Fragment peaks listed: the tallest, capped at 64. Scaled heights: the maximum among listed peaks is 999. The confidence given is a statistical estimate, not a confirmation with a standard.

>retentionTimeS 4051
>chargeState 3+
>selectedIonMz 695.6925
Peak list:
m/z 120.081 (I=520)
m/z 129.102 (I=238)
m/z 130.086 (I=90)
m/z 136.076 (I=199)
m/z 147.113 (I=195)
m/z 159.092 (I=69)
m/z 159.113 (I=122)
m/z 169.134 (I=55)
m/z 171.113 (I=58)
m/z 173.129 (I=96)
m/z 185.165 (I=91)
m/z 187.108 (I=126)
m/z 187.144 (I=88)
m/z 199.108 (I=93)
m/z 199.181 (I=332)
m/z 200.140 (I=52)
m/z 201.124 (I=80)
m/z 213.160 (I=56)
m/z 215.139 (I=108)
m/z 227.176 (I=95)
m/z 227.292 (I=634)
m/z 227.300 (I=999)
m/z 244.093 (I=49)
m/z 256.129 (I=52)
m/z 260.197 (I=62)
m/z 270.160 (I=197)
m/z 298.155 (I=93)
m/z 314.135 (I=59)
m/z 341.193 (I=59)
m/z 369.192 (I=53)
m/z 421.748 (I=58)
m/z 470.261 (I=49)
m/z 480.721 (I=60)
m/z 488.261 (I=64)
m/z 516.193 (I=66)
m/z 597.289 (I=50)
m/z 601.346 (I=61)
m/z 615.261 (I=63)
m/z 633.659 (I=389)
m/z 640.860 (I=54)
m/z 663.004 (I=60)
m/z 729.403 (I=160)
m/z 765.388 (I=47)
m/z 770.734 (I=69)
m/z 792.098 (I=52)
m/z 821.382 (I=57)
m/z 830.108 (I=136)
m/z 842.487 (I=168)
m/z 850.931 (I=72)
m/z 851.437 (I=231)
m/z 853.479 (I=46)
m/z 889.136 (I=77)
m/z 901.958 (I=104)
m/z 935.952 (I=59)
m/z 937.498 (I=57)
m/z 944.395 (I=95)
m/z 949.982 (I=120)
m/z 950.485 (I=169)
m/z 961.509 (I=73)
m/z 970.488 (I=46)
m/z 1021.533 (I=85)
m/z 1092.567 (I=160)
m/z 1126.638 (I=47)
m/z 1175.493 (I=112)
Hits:
* VSPTDSDVSAGNILQLFHGK, 90%
Molecular formula: C91H145N25O31 | Calculated mass: 2084.0538 Da | Precursor error: +0.9 ppm | Matched intensity: 35% | Bond coverage: 9 of 19 | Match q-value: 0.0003 | Source protein: Heparin cofactor 2 (SERPIND1, P05546) | Position in protein: 101-120 | Peptide ends: one end was not made by the enzyme | Stretches of unproven order: V1-S2, P3-T4, D5-A10, G11-I13, H18-G19
Labelled peaks: 147.113 -> y1 | 341.193 -> y3 | 488.261 -> y4 | 601.346 -> y5 | 729.403 -> y6 | 842.487 -> y7 | 421.748 -> y7^2+ | 1126.638 -> y10 | 850.931 -> y16^2+ | 949.982 -> y18^2+ | 633.659 -> y18^3+ | 187.108 -> b2 | 129.102 -> y1-H2O | 130.086 -> y1-NH3 | 159.113 -> a2 | 314.135 -> internal PTD | 516.193 -> internal PTDSD | 615.261 -> internal PTDSDV | 120.081 -> immonium F | 950.485 -> y18^2+ isotope

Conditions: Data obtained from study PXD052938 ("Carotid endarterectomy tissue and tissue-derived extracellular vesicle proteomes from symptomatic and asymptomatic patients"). Source organism: Homo sapiens. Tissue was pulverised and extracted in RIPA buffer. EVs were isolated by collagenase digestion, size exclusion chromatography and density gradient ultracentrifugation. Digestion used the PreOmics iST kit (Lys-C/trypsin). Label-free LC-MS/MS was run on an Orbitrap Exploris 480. Enzyme: trypsin. Mass spectrometer Orbitrap Exploris 480, fragmentation HCD.